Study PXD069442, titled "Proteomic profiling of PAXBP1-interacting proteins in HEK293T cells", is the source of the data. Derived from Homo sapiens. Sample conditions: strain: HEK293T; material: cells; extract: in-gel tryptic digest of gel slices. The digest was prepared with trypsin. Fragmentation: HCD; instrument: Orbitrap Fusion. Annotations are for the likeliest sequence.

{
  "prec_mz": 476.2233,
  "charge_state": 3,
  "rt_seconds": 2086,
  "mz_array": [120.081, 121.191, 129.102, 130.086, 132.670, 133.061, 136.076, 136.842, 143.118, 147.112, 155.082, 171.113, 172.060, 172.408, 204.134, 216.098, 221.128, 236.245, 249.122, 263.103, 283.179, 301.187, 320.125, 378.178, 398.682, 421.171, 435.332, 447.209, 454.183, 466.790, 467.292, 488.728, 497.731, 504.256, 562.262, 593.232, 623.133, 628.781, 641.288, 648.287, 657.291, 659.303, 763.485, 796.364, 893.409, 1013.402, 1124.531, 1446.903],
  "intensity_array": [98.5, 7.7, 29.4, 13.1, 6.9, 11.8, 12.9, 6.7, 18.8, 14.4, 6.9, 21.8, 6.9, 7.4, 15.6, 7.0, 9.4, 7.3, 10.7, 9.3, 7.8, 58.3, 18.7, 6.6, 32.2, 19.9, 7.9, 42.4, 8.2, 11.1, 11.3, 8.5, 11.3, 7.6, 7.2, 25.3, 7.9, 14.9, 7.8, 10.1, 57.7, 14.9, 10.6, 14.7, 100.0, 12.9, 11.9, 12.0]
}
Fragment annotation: 147.112 y1; 204.134 y2; 301.187 y3; 659.303 y6; 796.364 y7; 398.682 y7^2; 893.409 y8; 447.209 y8^2; 497.731 y9^2; 628.781 y11^2; 657.291 y12^2; 171.113 b2; 129.102 y1-H2O; 130.086 y1-NH3; 283.179 y3-H2O; 641.288 y6-H2O; 488.728 y9-H2O^2; 562.262 y10-H2O^2; 648.287 y12-H2O^2; 143.118 a2; 155.082 int PG; 221.128 int FT-CO; 249.122 int FT; 263.103 int DF; 320.125 int GDF; 421.171 int GDFT; 593.232 int PHDNE; 120.081 immonium F
Putative peptide: LGDFTPHDNEPGK (99%)
Modified residues: none; Chemical formula: C62H91N17O22; Monoisotopic mass: 1425.6525 Da; Mass error: -3.1 ppm; Matched intensity: 79%; Backbone bonds with an ion: 9 of 12; Protein: PAX3- and PAX7-binding protein 1 (PAXBP1, Q9Y5B6); Protein positions: 238-250; Protein's organism: Homo sapiens; Cleavage: one end was not made by the enzyme; Order not fixed by the main ion series: D3-F4, D8-E10